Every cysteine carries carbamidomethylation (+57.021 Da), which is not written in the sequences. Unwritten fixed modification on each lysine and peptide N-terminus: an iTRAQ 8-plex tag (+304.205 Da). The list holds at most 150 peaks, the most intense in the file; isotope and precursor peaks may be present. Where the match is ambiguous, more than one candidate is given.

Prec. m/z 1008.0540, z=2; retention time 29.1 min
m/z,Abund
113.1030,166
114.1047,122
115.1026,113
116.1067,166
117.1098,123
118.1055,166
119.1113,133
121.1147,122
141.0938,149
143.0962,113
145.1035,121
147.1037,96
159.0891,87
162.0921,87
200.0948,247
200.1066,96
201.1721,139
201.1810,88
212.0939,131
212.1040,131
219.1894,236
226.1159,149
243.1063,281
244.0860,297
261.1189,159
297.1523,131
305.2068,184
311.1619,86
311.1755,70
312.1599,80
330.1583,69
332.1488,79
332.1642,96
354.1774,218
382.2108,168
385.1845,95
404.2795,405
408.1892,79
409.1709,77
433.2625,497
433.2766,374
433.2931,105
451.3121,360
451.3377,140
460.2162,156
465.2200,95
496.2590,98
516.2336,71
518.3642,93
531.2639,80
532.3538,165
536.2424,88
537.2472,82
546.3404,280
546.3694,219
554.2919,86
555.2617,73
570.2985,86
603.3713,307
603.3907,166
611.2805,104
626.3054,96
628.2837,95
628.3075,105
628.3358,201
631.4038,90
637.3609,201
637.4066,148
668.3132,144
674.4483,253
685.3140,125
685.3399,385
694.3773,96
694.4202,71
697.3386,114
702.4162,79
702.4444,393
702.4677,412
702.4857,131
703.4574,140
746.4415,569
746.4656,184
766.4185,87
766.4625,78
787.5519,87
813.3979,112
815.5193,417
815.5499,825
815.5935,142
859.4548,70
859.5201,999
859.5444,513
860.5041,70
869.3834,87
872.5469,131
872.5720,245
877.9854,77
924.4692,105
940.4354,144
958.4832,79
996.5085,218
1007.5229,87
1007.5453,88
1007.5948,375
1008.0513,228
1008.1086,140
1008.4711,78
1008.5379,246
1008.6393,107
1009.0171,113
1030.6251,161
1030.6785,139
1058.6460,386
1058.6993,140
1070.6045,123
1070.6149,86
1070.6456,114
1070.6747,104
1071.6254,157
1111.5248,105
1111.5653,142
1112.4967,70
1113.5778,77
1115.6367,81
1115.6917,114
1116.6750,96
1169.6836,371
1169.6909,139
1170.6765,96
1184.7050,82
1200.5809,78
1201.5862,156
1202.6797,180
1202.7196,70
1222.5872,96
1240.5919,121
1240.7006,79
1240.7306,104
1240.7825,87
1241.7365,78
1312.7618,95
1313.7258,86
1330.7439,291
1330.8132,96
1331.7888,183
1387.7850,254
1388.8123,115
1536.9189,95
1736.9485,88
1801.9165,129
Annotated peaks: 113.10 = reporter, 114.10 = reporter, 115.10 = reporter, 116.11 = reporter, 117.11 = reporter, 118.11 = reporter, 119.11 = reporter, 121.11 = reporter, 159.09 = imm W, 261.12 = y2, 354.18 = int. QGPA, 433.28 = b1, 460.22 = y4, 518.36 = a2, 603.37 = b3, 611.28 = y6-NH3, 628.31 = y6, 668.31 = y7-NH3, 674.45 = a4, 685.31 = y7, 702.44 = b4, 813.40 = y8, 815.52 = b5, 872.55 = b6, 1058.65 = b7, 1115.64 = b8, 1202.68 = b9, 1313.73 = b10-NH3, 1330.74 = b10, 1387.79 = b11, 1736.95 = b15-H2O
Peptide: QIGVIGWGSQGPAQAQN (confident, 99%)
Mods: only the fixed ones
Formula: C81[13C]7H139N26[15N]O27
Monoisotopic mass: 2014.0539 Da
Mass error: +19.6 ppm
Intensity explained: 23%
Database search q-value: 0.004
Observed mass: 2014.093 Da

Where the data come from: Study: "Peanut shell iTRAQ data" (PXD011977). The biological material was derived from Arachis hypogaea. Conditions of this sample: run type: fraction series; material: shell; extract: high-pH reversed-phase peptide fraction; itraq channels: mixed treatment conditions. Proteins were subjected to digestion with trypsin. The instrument in this experiment was TripleTOF 5600.